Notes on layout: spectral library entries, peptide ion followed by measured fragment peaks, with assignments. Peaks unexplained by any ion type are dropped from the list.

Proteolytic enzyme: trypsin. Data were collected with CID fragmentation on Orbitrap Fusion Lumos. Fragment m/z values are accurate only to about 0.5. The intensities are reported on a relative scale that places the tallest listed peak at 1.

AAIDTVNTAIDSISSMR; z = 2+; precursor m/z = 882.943
393.0; 0.281 (y3)
480.1; 0.413 (y4)
553.1; 0.237 (b6-H2O)
680.2; 0.242 (y6)
786.2; 0.164 (b8)
795.2; 0.807 (y7)
857.4; 0.140 (b9)
873.4; 0.318 (parent-H2O(2+))
908.2; 0.781 (y8)
970.3; 0.317 (b10)
979.2; 0.645 (y9)
1080.4; 0.155 (y10)
1085.4; 0.322 (b11)
1194.5; 1.000 (y11)
1267.5; 0.165 (b13-H2O)
Probability: 99%

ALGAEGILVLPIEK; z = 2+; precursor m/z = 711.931
486.1; 1.000 (y4)
594.2; 0.068 (b7-H2O)
599.2; 0.468 (y5)
600.0; 0.077 (y5+i)
612.0; 0.365 (b7)
613.0; 0.043 (b7+i)
680.3; 0.041 (y6-H2O)
681.3; 0.065 (y6-NH3)
702.9; 0.145 (parent-H2O(2+))
725.1; 0.141 (b8)
811.3; 0.416 (y7)
824.3; 0.625 (b9)
937.5; 0.820 (b10)
981.4; 0.229 (y9)
1110.4; 0.080 (y10)
1147.6; 0.041 (b12)
1276.6; 0.064 (b13)
Probability: 99%

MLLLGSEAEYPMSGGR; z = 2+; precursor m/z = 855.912
358.2; 0.095 (b3)
376.0; 0.094 (y4)
471.1; 0.098 (b4)
528.1; 0.067 (b5)
604.1; 1.000 (y6)
677.3; 0.157 (y13(2+))
726.2; 0.072 (b7-H2O)
733.6; 0.168 (y14(2+))
744.1; 0.126 (b7)
767.1; 0.694 (y7)
815.1; 0.127 (b8)
846.8; 0.066 (parent-H2O(2+))
896.1; 0.291 (y8)
897.0; 0.076 (y8+i)
944.2; 0.315 (b9)
967.2; 0.412 (y9)
1089.4; 0.104 (b10-H2O)
1096.3; 0.096 (y10)
1107.4; 0.532 (b10)
1183.4; 0.148 (y11)
1240.5; 0.418 (y12)
Probability: 99%

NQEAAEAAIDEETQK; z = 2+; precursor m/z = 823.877
372.1; 0.041 (b3)
376.2; 0.155 (y3)
426.1; 0.042 (b4-NH3)
443.0; 0.212 (b4)
505.2; 0.167 (y4)
514.0; 0.171 (b5)
567.2; 0.042 (y10(2+))
625.2; 0.054 (b6-H2O)
625.9; 0.148 (b6-NH3)
634.2; 0.258 (y5)
635.0; 0.055 (y5+i)
643.0; 0.166 (b6)
697.1; 0.178 (b7-NH3)
714.1; 0.327 (b7)
749.2; 1.000 (y6)
767.0; 0.109 (y14(2+))
768.2; 0.251 (b8-NH3)
785.2; 0.321 (b8)
786.1; 0.049 (b8+i)
814.7; 0.191 (parent-H2O(2+))
862.2; 0.771 (y7)
863.4; 0.043 (y7+i)
880.3; 0.054 (b9-H2O)
881.2; 0.187 (b9-NH3)
898.1; 0.535 (b9)
933.4; 0.879 (y8)
934.5; 0.068 (y8+i)
1004.3; 0.689 (y9)
1013.3; 0.203 (b10)
1014.3; 0.041 (b10+i)
1133.4; 0.380 (y10)
1142.5; 0.127 (b11)
1204.5; 0.352 (y11)
1271.6; 0.140 (b12)
1275.7; 0.312 (y12)
1372.6; 0.102 (b13)
1404.5; 0.342 (y13)
Probability: 99%